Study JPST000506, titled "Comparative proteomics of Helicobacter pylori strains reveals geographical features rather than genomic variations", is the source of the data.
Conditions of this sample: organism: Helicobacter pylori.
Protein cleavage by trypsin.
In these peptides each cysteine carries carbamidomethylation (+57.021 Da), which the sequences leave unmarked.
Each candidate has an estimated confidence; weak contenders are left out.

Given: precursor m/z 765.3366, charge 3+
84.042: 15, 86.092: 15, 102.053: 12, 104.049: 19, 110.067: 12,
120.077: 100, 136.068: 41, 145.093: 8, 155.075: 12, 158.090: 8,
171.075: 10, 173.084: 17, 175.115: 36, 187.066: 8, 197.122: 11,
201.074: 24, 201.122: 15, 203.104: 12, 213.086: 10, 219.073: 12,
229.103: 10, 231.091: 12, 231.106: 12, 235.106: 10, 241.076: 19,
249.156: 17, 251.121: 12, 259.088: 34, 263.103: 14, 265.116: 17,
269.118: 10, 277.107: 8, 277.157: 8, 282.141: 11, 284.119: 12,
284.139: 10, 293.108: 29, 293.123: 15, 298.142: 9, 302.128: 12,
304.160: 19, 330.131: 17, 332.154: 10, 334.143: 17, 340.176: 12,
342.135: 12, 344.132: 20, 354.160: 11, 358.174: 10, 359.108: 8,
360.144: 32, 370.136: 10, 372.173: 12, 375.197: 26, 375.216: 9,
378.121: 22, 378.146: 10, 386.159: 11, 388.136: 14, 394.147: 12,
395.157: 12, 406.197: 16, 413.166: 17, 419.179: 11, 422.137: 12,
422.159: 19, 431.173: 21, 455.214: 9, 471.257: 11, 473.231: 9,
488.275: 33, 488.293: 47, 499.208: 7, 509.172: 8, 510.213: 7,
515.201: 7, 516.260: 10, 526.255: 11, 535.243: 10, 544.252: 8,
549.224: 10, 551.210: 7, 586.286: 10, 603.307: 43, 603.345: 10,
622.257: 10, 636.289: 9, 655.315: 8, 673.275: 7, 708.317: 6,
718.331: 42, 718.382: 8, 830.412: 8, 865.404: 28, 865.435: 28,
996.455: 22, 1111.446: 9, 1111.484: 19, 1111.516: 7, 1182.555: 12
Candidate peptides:
  ATEEIYEEFADMFDDLAER | 99%
Chemical formula: C100H144N22O38S
Calculated monoisotopic mass: 2292.9733 Da
Mass error: +6.4 ppm
Share of listed intensity explained: 25%
Cleavages seen: 10 of 18
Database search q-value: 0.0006
Protein: DNA protection during starvation protein (dps, P43313)
Residues: 39-57
Protein's organism: Helicobacter pylori
Annotation:
y2 304.160
y3 375.197
y4 488.275
y5 603.307
y6 718.331
y7 865.404
y8 996.455
y9 1111.484
b4 431.173
b5 544.252
y1-NH3 158.090
y3-NH3 358.174
y4-NH3 471.257
y5-NH3 586.286
b3-H2O 284.119
b4-H2O 413.166
b5-H2O 526.255
a5 516.260
int(EEI) 372.173
int(EIY) 406.197
imm. E 102.053